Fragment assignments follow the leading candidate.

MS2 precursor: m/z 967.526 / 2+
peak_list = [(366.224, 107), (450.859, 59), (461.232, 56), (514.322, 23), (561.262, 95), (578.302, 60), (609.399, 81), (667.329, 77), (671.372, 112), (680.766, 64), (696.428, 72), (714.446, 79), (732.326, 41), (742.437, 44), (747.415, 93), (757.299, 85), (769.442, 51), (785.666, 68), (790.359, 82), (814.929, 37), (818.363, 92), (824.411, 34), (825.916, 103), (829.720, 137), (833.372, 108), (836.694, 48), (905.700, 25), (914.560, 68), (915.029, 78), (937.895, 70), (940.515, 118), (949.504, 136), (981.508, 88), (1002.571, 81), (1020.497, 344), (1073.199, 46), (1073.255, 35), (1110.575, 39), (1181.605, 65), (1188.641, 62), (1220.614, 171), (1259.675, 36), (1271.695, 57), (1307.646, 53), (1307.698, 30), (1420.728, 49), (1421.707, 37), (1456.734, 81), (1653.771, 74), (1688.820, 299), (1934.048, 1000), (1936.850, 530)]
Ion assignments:
y9	1020.497
y11	1220.614
y12	1307.646
y13	1420.728
b4	514.322
b6	714.446
b8	914.560
b5-H2O	609.399
b6-H2O	696.428
precursor	1934.048
Possible sequences: {"VK(hib)SILSSLSGEELQTTR": "outside chance"}

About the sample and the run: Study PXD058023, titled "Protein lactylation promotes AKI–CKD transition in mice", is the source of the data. The sample originates from Mus musculus. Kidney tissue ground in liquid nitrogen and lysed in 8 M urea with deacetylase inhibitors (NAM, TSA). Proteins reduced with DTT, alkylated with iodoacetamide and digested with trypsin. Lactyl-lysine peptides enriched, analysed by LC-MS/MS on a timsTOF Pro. Recorded for this sample: material: kidney. Enzymatic digestion was performed using trypsin. The data come from timsTOF Pro. Charge deconvolution was applied to those fragments whose charge was readable.